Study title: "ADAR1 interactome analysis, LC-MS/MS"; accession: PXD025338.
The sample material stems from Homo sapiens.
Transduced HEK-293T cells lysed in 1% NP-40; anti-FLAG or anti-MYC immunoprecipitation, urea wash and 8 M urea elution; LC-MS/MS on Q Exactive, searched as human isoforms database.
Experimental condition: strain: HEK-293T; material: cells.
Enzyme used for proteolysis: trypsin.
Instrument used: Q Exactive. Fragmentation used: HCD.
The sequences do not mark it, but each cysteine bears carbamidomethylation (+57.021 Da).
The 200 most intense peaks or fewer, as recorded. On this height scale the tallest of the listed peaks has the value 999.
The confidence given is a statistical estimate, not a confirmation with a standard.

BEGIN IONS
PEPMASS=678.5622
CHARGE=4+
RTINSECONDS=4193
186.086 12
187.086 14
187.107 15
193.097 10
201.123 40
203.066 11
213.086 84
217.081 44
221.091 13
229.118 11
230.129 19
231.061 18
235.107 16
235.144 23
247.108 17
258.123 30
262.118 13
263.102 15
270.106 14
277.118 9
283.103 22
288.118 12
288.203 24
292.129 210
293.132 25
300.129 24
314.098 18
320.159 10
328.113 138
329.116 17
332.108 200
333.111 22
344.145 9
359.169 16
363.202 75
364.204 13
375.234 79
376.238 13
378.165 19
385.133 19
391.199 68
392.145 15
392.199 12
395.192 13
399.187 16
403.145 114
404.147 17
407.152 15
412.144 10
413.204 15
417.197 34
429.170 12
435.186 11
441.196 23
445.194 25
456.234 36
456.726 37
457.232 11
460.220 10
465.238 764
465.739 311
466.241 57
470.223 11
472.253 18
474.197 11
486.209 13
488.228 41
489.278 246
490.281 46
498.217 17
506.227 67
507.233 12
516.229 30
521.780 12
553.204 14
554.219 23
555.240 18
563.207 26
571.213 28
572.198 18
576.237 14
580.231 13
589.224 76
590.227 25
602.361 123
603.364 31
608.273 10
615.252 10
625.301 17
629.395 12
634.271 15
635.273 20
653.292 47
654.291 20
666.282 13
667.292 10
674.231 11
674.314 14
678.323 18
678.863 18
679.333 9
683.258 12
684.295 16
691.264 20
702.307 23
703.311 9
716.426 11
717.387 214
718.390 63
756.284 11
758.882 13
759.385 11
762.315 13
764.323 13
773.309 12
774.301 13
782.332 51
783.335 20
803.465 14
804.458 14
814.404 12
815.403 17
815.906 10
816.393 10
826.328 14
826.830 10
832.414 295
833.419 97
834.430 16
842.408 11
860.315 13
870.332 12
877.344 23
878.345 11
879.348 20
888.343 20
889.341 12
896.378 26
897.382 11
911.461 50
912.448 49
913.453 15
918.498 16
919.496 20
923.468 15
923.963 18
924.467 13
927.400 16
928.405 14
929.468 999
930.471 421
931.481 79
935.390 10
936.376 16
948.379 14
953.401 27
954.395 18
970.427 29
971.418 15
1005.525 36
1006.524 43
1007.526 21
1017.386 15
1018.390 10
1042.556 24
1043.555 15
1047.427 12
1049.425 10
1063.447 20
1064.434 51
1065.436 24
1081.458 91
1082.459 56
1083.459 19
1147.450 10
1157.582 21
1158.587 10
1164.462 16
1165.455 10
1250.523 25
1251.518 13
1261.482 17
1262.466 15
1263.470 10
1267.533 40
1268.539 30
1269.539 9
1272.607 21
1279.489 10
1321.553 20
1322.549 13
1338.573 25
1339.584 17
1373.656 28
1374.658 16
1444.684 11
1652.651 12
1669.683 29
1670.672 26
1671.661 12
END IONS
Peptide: AGYVDFENGQWATDDIPDDLNSIR
How sure: very strong, 99%
Modified residues: none | Molecular formula: C118H171N31O43 | Mass error: +1.8 ppm | Matched intensity: 81% | Taxon: Homo sapiens | Observed mass: 2710.220 Da | Order not shown by the fragments: A1-Y3, I23-R24
Fragment matches:
186.086: internal GQ
193.097: internal GY-CO
201.123: internal SI
203.066: internal DD-CO
213.086: internal PD
217.081: internal TD
221.091: internal GY
229.118: internal DI
230.129: internal WA-CO
231.061: internal DD
235.107: internal DF-CO
258.123: internal WA
263.102: internal DF
270.106: internal ATD-H2O
277.118: internal FE
288.118: internal ATD
288.203: y2
292.129: b3
293.132: b3 isotope
300.129: internal NGQ
314.098: internal TDD-H2O
320.159: internal GYV
328.113: internal PDD
329.116: internal PDD isotope
332.108: internal TDD
333.111: internal TDD isotope
344.145: internal DDI
359.169: internal WAT
363.202: a4
364.204: a4 isotope
375.234: y3
376.238: y3 isotope
378.165: internal YVD
391.199: b4
392.145: internal DFE
392.199: b4 isotope
403.145: internal ATDD
404.147: internal ATDD isotope
429.170: internal ENGQ
435.186: internal GYVD
441.196: internal DDIP
445.194: internal TDDI
456.234: y8-H2O 2+
456.726: y8-NH3 2+
457.232: y8-NH3 2+ isotope
465.238: y8 2+
465.739: y8 2+ isotope
466.241: y8 2+ 2nd isotope
472.253: y4-NH3
474.197: internal WATD
486.209: internal NGQW
489.278: y4
490.281: y4 isotope
506.227: b5
507.233: b5 isotope
521.780: y9 2+
555.240: internal PDDLN
602.361: y5
603.364: y5 isotope
625.301: a6
653.292: b6
654.291: b6 isotope
717.387: y6
718.390: y6 isotope
764.323: b7-H2O
782.332: b7
783.335: b7 isotope
814.404: y7-H2O
832.414: y7
833.419: y7 isotope
834.430: y7 2nd isotope
879.348: b8-NH3
896.378: b8
897.382: b8 isotope
911.461: y8-H2O
912.448: y8-NH3
913.453: y8-NH3 isotope
929.468: y8
930.471: y8 isotope
931.481: y8 2nd isotope
935.390: b9-H2O
936.376: b9-NH3
953.401: b9
1042.556: y9
1043.555: y9 isotope
1063.447: b10-H2O
1064.434: b10-NH3
1065.436: b10-NH3 isotope
1081.458: b10
1082.459: b10 isotope
1083.459: b10 2nd isotope
1157.582: y10
1158.587: y10 isotope
1267.533: b11
1268.539: b11 isotope
1269.539: b11 2nd isotope
1272.607: y11
1321.553: b12-NH3
1322.549: b12-NH3 isotope
1338.573: b12
1339.584: b12 isotope
1373.656: y12
1374.658: y12 isotope
1444.684: y13
1652.651: b15-NH3
1669.683: b15
1670.672: b15 isotope